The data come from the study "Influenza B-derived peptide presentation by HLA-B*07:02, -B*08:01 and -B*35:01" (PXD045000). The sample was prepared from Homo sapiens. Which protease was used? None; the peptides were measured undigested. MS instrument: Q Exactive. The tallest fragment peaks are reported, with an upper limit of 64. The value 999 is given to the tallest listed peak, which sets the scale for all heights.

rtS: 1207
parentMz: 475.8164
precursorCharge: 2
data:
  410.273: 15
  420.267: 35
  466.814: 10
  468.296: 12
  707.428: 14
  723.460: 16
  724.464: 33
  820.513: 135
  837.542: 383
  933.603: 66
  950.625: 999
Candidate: IPAKRPRL (prob. 0.90)
Elemental formula: C43H79N15O9
Calculated monoisotopic mass: 949.6185 Da
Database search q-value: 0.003
From protein: Sentrin-specific protease 2 (SENP2, Q9HC62)
Order taken from the database: P2-K4, R5-L8
What each peak is: 410.273 is b(4) | 466.814 is parent-H2O(2+) | 723.460 is y(6)-NH3 | 820.513 is y(7)-NH3 | 837.542 is y(7) | 950.625 is parent